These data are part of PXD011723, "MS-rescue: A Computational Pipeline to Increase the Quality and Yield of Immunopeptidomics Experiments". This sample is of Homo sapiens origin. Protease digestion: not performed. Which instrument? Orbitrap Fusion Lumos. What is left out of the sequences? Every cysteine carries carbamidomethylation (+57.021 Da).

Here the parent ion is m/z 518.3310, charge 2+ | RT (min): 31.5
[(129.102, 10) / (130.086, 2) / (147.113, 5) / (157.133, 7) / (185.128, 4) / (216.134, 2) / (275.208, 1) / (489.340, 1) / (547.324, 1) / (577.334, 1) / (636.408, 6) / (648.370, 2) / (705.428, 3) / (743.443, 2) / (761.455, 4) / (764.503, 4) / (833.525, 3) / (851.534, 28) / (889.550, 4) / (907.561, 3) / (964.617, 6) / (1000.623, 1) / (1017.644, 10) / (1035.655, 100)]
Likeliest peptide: ALSKFTLKK
Estimated confidence: 99%
Runners-up: none close
PTMs: none | Theoretical neutral mass: 1034.6488 Da | Matched intensity: 90% | Cleavages seen: 8 of 8 | From protein: Abnormal spindle-like microcephaly-associated protein (ASPM, Q8IZT6) | Observed mass: 1034.647 Da
Fragment matches: 129.102 [y1-H2O], 130.086 [y1-NH3], 147.113 [y1], 157.133 [a2], 185.128 [b2], 275.208 [y2], 489.340 [y4], 547.324 [b5], 636.408 [y5], 648.370 [b6], 743.443 [b7-H2O], 761.455 [b7], 764.503 [y6], 833.525 [y7-H2O], 851.534 [y7], 889.550 [b8], 964.617 [y8], 1035.655 [prec]